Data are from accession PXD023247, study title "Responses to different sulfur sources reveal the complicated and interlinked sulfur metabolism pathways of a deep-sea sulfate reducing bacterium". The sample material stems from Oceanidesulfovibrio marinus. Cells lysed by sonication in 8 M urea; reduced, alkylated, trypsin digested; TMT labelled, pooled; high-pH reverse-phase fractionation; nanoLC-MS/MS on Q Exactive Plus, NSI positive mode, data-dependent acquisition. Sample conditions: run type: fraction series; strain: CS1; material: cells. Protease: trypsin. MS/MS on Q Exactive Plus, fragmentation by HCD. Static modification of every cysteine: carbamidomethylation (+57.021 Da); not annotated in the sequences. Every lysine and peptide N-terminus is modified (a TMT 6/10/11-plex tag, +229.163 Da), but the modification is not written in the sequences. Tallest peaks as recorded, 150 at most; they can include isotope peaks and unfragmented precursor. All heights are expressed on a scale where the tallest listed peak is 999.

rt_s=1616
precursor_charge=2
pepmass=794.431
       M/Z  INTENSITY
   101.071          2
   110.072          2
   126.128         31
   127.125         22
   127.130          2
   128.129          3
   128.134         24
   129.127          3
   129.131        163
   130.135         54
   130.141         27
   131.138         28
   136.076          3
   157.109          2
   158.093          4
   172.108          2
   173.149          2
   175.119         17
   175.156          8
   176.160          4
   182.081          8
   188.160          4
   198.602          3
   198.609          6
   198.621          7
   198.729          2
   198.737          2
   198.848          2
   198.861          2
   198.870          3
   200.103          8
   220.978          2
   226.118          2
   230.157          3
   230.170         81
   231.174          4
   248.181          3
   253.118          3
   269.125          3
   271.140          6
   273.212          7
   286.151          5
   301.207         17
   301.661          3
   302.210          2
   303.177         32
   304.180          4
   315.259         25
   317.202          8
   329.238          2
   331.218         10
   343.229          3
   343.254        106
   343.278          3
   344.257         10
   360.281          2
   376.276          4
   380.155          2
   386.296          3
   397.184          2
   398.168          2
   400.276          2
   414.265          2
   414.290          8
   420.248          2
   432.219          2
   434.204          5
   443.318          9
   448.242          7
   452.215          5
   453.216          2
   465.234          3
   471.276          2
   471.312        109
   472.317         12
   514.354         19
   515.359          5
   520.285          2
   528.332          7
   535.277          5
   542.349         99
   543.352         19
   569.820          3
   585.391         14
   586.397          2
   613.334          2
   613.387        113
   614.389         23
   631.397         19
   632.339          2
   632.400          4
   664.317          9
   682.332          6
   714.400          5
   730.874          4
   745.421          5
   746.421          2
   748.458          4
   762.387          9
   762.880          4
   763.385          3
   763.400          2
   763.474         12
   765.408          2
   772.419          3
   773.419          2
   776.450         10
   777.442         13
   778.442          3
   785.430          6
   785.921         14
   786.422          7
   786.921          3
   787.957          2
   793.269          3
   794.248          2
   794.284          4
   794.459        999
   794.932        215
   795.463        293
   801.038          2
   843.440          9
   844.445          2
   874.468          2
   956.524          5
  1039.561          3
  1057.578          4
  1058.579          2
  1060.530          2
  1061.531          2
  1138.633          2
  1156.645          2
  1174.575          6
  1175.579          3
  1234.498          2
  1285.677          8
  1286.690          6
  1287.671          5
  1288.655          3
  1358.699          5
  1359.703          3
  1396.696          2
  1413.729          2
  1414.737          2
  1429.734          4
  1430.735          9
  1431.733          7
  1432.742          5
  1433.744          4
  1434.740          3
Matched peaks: 175.119 [y1 +R]; 303.177 [y2 +Q]; 432.219 [y3 +E]; 632.339 [y5 +TV]; 745.421 [y6 +L]; 874.468 [y7 +E]; 1060.530 [y9 +GE]; 1174.575 [y10 +N]; 1287.671 [y11 +L]; 301.207 [b1 +A]; 414.290 [b2 +L]; 528.332 [b3 +N]; 714.400 [b5 +GE]; 843.440 [b6 +E]; 956.524 [b7 +L]; 1057.578 [b8 +T]; 1156.645 [b9 +V]; 1285.677 [b10 +E]; 1413.729 [b11 +Q]; 157.109 [y1-H2O]; 158.093 [y1-NH3]; 286.151 [y2-NH3]; 1039.561 [b8-H2O]; 1138.633 [b9-H2O]; 1396.696 [b11-NH3]; 273.212 [a1]; 386.296 [a2]; 785.430 [p-H2O++]; 785.921 [p-NH3++]; 101.071 [imm(Q)]; 230.170 [whole tag]; 126.128 [reporter]; 127.125 [reporter]; 127.130 [reporter]; 128.129 [reporter]; 128.134 [reporter]; 129.127 [reporter]; 129.131 [reporter]; 130.135 [reporter]; 130.141 [reporter]; 131.138 [reporter]; 231.174 [whole tag isotope]; 302.210 [b1 isotope]; 304.180 [y2 isotope]; 746.421 [y6 isotope]; 786.422 [p-NH3++ isotope]; 786.921 [p-NH3++ 2nd isotope]; 844.445 [b6 isotope]; 1058.579 [b8 isotope]; 1061.531 [y9 isotope]; 1175.579 [y10 isotope]; 1286.690 [b10 isotope]; 1414.737 [b11 isotope]
Rank 1: ALNGEELTVEQR - 99%
Calculated monoisotopic mass: 1586.8467 Da
Intensity explained: 22%
Bond coverage: 10 of 11
Measured neutral mass: 1586.847 Da
Order not fixed by the main ion series: G4-E5